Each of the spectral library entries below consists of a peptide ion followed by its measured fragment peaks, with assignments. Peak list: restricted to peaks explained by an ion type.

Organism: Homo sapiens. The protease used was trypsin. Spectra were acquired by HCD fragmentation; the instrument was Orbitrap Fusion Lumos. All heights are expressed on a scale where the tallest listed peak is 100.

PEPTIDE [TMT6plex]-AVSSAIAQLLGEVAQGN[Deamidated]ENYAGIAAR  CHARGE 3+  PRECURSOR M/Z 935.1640
175.12:19 = y1
200.10:27 = int(AQ)
230.17:7 = whole tag
246.16:9 = y2
286.14:6 = int(GEV)
313.19:9 = int(IAQ)
317.19:25 = y3
400.28:10 = b2
487.30:23 = b3
556.33:7 = b4-H2O
558.34:14 = y6
574.34:15 = b4
645.38:100 = b5
721.40:17 = y7
758.46:86 = b6
829.50:55 = b7
835.44:21 = y8
957.55:69 = b8
964.48:37 = y9
1070.64:27 = b9
1079.51:19 = y10
1136.53:58 = y11
1183.73:9 = b10
1247.56:10 = y12-NH3
1264.58:18 = y12
1335.62:34 = y13
1369.79:6 = b12
1434.68:7 = y14
Chance of being right: 99%

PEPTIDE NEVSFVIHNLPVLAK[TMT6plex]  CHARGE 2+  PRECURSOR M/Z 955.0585
110.07:10 = immonium H
120.08:9 = immonium F
216.10:6 = a2
226.08:7 = b2-H2O
230.17:17 = whole tag
244.09:24 = b2
251.15:8 = int(IH)
252.11:12 = int(HN)
316.17:6 = int(VSF-H2O)
334.18:6 = int(VSF)
343.16:20 = b3
365.19:19 = int(IHN)
376.28:25 = y1
412.18:14 = b4-H2O
430.19:8 = b4
447.31:27 = y2
478.28:6 = int(IHNL)
559.25:13 = b5-H2O
560.40:22 = y3
560.86:6 = y8²⁺
577.26:6 = b5
659.31:5 = b6-NH3
659.47:5 = y4
676.33:10 = b6
756.52:100 = y5
869.60:20 = y6
926.47:7 = b8
983.64:23 = y7
1040.51:7 = b9
1041.52:8 = b9+i
1120.70:22 = y8
1233.79:9 = y9
Chance of being right: 99%